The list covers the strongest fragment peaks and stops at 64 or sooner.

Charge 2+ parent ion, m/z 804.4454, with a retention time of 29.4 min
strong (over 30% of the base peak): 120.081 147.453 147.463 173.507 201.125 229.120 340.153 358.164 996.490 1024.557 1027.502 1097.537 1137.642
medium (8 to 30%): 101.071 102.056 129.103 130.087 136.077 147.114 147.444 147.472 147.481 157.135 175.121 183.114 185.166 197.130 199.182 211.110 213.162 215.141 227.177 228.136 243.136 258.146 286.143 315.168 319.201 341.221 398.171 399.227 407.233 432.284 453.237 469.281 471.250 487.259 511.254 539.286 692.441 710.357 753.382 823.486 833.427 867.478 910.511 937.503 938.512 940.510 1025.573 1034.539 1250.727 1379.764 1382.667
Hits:
#1 EVEIINSMFLLTAK (99%)
Modified residues: none
Formula: C73H122N16O22S
Calculated mass: 1606.8640 Da
Mass error: +7.6 ppm
Cleavages seen: 10 of 13
From protein: Obg-like ATPase 1 (OLA1, P38219)
Position in protein: 212-225
Protein's organism: Saccharomyces cerevisiae
Observed mass: 1606.876 Da
Peaks accounted for: 147.114: y1 +K, 319.201: y3 +TA, 432.284: y4 +L, 692.441: y6 +FL, 823.486: y7 +M, 910.511: y8 +S, 1024.557: y9 +N, 1137.642: y10 +I, 1250.727: y11 +I, 1379.764: y12 +E, 229.120: b2 +EV, 358.164: b3 +E, 471.250: b4 +I, 129.103: y1-H2O, 130.087: y1-NH3, 211.110: b2-H2O, 340.153: b3-H2O, 453.237: b4-H2O, 102.056: a1, 201.125: a2, 197.130: int LT-H2O, 199.182: int II-CO, 215.141: int LT, 227.177: int II, 228.136: int IN, 243.136: int EI, 315.168: int INS, 341.221: int IIN, 120.081: F immonium

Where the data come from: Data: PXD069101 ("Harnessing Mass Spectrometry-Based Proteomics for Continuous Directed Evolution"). Taxon: Saccharomyces cerevisiae. The sample: method: nano C18 LC, Orbitrap Fusion DDA, label-free. Enzymatic digestion was performed using trypsin. Fragmented by HCD.